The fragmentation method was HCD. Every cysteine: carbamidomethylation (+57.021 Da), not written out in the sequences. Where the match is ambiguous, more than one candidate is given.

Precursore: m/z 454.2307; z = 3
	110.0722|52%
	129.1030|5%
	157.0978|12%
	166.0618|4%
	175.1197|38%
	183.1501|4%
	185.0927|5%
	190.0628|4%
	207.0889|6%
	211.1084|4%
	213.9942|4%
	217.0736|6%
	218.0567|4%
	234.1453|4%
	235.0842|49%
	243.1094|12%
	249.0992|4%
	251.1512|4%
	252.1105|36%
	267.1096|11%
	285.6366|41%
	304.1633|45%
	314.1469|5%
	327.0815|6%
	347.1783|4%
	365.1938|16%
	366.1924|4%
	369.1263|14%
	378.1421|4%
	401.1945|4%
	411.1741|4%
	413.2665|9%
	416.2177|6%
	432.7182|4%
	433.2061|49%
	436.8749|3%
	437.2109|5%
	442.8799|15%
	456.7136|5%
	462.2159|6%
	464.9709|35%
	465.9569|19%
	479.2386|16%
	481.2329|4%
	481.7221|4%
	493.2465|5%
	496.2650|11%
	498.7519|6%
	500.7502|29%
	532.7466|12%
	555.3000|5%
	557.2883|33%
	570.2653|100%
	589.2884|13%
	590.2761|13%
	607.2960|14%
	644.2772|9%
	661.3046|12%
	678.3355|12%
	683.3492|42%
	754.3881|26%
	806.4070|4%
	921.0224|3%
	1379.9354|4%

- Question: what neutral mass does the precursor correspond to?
  Neutral mass: 1359.670 Da; formula: (m/z − 1.00728) × 3.

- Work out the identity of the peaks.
  110.07,imm H
175.12,y1
235.08,b2-NH3
243.11,internal-NQ
249.10,internal-HE-H2O
251.15,internal-HL
252.11,b2
267.11,internal-HE
285.64,y4++
304.16,y2
314.15,internal-NQA
365.19,b3
416.22,y10+++
432.72,y7-H2O++
433.21,y3
462.22,b4-NH3
479.24,b4
498.75,y8++
570.27,y4
589.29,b5-H2O
590.28,b5-NH3
607.30,b5
661.30,b6-NH3
678.34,b6
683.35,y5
754.39,y6

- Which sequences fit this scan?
  NHLNQAIHEER (prob. 0.99)